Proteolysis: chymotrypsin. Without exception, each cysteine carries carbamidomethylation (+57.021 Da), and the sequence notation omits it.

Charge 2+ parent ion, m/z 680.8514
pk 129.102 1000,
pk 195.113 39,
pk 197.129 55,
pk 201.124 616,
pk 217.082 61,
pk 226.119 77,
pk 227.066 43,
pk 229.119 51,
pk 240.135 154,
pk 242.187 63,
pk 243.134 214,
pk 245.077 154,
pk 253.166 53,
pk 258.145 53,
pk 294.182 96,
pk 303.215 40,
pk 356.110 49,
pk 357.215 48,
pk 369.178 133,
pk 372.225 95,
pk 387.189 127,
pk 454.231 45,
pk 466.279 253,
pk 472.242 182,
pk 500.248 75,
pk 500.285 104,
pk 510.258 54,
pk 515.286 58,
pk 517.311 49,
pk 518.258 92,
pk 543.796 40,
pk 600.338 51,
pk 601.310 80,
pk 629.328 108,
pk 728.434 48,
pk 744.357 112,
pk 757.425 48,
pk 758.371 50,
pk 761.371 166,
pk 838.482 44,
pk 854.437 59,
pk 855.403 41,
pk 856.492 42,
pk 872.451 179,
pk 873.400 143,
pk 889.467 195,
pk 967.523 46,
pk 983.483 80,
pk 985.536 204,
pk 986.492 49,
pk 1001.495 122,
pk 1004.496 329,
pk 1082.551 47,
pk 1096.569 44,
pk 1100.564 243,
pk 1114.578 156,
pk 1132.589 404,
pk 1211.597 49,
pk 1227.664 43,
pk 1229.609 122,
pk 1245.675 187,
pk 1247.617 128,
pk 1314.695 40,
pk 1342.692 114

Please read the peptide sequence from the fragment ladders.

With a charge of 2+, the precursor at m/z 680.8514 amounts to 1359.688 Da as a neutral molecule.

y fragments, read from the C-terminus, starting with one water and one proton (19.018):
y ion 761.371: +742.353 = a gap that this step does not resolve
y ion 889.467: +128.096 = K
y ion 1004.496: +115.029 = D
y ion 1132.589: +128.093 = K
y ion 1245.675: +113.086 = L/I
Remaining mass between the last y ion and MH+: 115.02 = D

For the b series, read from the N-terminus and start from a proton (1.007):
b2 229.119: +228.112 = a gap consistent with D + L/I, or E + V, or M + P
b3 357.215: +128.096 = K
b4 472.242: +115.027 = D
b5 600.338: +128.096 = K
b6 728.434: +128.096 = K
b7 856.492: +128.058 = Q
b8 985.536: +129.044 = E
b9 1100.564: +115.028 = D
b10 1229.609: +129.045 = E
Last b ion to whole peptide (MH+, less water): 113.08 = L/I

We match the spectrum to DLKDKKQEDEL, calculated mass 1359.688 Da. The steps do not tell L from I, so the letters chosen there are not shown by the ladders.

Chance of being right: 99%
Matched peaks:
761.371: y6
889.467: y7
1004.496: y8
1132.589: y9
1245.675: y10
229.119: b2
357.215: b3
472.242: b4
600.338: b5
728.434: b6
856.492: b7
985.536: b8
1100.564: b9
1229.609: b10
243.134: y2-18
986.492: y8-18
1114.578: y9-18
1227.664: y10-18
454.231: b4-18
838.482: b7-18
967.523: b8-18
1082.551: b9-18
1211.597: b10-18
201.124: a2
217.082: internal ED-28
227.066: internal ED-18
242.187: internal LK
245.077: internal ED
372.225: internal KDK
500.285: internal DKKQ